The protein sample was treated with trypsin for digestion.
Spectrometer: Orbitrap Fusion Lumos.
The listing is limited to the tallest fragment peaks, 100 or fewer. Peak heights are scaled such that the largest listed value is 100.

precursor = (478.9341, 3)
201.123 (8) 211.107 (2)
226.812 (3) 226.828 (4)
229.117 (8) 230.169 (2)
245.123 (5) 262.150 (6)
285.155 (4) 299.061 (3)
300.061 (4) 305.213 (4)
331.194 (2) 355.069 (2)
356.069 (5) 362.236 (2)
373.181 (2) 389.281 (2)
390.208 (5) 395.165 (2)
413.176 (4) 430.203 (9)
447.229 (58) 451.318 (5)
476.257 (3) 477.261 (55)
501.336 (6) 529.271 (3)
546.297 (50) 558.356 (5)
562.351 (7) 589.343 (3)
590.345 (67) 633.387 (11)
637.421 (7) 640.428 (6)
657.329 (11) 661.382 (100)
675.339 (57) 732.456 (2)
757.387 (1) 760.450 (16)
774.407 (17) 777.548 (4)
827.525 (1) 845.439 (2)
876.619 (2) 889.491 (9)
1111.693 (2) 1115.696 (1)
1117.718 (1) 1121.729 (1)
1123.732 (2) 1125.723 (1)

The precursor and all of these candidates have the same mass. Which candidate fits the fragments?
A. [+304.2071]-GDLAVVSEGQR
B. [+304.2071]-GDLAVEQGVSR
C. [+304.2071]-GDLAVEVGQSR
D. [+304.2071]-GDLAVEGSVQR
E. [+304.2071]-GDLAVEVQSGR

Answer: C
Match counts for b and y ions: 9 for A, 11 for B, 13 for C, 10 for D and 11 for E.

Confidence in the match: firm
Identified fragments:
| m/z | ion |
|---|---|
| 201.123 | DL-CO internal |
| 229.117 | DL internal |
| 245.123 | y2-NH3 |
| 262.150 | y2 |
| 285.155 | VGQ internal |
| 305.213 | tag ion |
| 362.236 | b1 |
| 373.181 | y3-NH3 |
| 390.208 | y3 |
| 430.203 | y4-NH3 |
| 447.229 | y4 |
| 477.261 | b2 |
| 529.271 | y5-NH3 |
| 546.297 | y5 |
| 562.351 | a3 |
| 590.345 | b3 |
| 633.387 | a4 |
| 657.329 | y6-H2O |
| 661.382 | b4 |
| 675.339 | y6 |
| 732.456 | a5 |
| 757.387 | y7-NH3 |
| 760.450 | b5 |
| 774.407 | y7 |
| 845.439 | y8 |
| 889.491 | b6 |